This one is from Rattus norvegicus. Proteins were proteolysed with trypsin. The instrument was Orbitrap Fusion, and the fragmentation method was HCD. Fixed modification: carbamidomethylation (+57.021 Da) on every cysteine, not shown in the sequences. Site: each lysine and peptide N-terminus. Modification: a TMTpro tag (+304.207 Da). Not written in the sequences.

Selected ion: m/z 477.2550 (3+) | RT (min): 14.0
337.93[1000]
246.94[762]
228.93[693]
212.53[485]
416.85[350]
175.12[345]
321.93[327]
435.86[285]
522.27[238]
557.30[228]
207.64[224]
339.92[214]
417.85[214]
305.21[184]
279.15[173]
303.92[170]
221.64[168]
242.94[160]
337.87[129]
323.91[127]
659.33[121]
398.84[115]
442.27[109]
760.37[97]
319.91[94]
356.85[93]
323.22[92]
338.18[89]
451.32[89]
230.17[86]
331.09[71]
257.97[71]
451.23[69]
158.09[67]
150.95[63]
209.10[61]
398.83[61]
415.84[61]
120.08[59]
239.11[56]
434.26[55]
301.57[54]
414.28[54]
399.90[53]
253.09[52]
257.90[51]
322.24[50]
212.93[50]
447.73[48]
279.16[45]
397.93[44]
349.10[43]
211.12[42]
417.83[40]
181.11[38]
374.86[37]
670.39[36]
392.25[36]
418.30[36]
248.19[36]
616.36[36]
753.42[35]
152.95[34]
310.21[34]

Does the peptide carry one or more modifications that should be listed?
No, none to report.

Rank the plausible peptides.
HDLTHAFER
Assignment confidence: 99%

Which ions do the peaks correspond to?
175.12 = y1, 522.27 = y4, 557.30 = b2, 305.21 = intact tag, 279.15 = b2²⁺, 221.64 = b1²⁺, 659.33 = y5, 442.27 = b1, 760.37 = y6, 451.23 = y3, 158.09 = y1-NH3, 120.08 = Imm-F, 414.28 = a1, 670.39 = b3, 753.42 = b4-H2O

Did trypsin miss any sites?
Zero missed sites.

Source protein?
E3 ubiquitin-protein ligase MIB2 (Mib2, Q68LP1), residues 124 to 132.